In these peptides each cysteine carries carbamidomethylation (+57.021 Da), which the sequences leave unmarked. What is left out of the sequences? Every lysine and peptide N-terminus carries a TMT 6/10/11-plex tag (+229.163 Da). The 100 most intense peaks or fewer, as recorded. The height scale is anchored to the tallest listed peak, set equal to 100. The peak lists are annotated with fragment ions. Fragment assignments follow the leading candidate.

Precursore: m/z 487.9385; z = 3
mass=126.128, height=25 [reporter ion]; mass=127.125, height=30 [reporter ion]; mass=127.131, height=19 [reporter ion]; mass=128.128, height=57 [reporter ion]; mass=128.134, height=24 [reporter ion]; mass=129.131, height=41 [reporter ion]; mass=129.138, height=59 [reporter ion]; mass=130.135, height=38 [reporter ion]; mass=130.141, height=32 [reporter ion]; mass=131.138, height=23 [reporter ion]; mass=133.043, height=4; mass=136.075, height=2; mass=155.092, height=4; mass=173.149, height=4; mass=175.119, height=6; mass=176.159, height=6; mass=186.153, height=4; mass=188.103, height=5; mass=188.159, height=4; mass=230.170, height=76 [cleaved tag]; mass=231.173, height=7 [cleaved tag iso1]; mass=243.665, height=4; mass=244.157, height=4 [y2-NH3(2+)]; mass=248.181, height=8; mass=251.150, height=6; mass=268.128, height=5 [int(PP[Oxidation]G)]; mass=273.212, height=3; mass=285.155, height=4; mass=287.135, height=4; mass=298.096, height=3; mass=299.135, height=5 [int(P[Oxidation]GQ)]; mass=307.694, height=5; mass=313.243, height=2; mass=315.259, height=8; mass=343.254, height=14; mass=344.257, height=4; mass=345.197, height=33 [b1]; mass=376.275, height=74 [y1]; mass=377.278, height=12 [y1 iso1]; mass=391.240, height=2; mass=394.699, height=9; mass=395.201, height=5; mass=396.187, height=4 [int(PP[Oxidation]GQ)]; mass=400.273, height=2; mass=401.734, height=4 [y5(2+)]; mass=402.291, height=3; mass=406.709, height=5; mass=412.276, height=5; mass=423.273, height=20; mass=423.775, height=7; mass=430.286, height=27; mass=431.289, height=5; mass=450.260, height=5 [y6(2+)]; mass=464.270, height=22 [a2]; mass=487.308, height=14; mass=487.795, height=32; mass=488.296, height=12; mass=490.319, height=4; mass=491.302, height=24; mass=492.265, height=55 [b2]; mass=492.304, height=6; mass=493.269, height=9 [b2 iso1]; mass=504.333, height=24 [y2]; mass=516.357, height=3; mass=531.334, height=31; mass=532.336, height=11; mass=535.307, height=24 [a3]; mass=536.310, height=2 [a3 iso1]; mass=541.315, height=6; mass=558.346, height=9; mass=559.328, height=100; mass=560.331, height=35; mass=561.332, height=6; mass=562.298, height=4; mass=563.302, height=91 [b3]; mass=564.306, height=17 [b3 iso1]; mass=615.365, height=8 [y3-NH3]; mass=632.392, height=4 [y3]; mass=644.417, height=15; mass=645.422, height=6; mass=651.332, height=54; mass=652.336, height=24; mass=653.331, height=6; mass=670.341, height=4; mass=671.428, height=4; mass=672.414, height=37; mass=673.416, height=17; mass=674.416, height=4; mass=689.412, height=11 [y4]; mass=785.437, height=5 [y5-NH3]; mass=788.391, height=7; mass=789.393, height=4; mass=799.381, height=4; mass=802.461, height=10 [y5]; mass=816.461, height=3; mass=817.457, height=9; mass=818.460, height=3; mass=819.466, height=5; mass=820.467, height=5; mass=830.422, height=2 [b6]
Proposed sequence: DFAPP[Oxidation]GQQK
Assignment confidence: strong, 90%
Molecular formula: C60[13C]8H106N14[15N]2O19 | Calculated monoisotopic mass: 1460.8029 Da | Precursor mass error: -6.3 ppm | Explained intensity: 55% | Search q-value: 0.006 | Protein: Voltage-gated monoatomic cation channel TMEM109 (TMEM109, Q9BVC6) | Measured neutral mass: 1460.794 Da | Order taken from the database: none

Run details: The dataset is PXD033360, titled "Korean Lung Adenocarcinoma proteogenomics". Organism of origin: Homo sapiens. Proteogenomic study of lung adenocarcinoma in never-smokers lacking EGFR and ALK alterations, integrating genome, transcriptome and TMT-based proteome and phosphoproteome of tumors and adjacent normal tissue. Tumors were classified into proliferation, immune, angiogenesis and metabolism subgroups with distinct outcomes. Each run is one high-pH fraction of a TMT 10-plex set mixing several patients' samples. Sample conditions: material: lung tissue; clinical group: never-smoker lung adenocarcinoma without EGFR or ALK alteration; extract: tryptic peptides, high-pH reversed-phase fraction, global proteome; fraction: 12. For digestion, trypsin was used. Acquisition: HCD on Q Exactive.